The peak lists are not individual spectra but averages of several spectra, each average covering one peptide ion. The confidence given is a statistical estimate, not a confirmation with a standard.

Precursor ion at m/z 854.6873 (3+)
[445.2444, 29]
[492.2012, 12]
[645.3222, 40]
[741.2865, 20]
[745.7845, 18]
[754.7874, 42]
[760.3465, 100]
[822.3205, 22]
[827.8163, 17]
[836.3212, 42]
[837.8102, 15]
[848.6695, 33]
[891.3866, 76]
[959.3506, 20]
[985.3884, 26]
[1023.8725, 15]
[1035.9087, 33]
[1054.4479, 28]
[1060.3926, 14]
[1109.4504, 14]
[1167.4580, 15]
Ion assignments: 445.2444 y_4, 492.2012 b_5, 645.3222 y_6, 745.7845 b_14-H2O++, 754.7874 b_14++, 760.3465 y_7, 836.3212 b_15++, 848.6695 p-H2O+++, 891.3866 y_8, 959.3506 b_17++, 985.3884 y_17++, 1023.8725 b_18++, 1035.9087 y_18++, 1054.4479 y_9, 1109.4504 y_19++
Best hit: AGTDFTGSEHNDEFYMDEAGNVR
Conf.: 0.90
PTMs: none | Intensity explained: 84% | Backbone bonds with an ion: 9 of 22 | Order not fixed by the main ion series: A1-D4, G7-F14, G20-R23

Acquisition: In terms of species, the sample is from Zea mays. Precursor fragmentation: CID.